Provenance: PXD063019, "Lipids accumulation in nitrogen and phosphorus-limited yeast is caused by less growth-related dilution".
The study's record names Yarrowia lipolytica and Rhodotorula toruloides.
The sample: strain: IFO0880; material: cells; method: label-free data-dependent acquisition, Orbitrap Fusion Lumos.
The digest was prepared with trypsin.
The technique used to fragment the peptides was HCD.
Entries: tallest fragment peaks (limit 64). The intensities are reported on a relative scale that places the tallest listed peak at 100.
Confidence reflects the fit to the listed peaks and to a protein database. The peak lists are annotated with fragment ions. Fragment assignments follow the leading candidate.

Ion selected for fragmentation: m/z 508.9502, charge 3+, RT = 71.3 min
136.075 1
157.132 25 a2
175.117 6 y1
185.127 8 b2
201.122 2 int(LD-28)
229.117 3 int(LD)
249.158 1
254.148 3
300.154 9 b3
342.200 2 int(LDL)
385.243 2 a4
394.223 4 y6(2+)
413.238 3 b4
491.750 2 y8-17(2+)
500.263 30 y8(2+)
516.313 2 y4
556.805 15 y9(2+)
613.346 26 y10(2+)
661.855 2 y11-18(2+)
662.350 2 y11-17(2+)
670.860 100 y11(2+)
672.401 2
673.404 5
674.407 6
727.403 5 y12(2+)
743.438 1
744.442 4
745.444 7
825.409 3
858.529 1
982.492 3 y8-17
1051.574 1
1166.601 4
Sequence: ALDLIPDRDILDR
Confidence: 99%
Alternative assignments: -
Mods: none; Molecular formula: C66H113N19O22; Monoisotopic mass: 1523.8308 Da; Precursor mass error: -1.3 ppm; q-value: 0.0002; Stretches of unproven order: P6-D7, R8-D9, I10-D12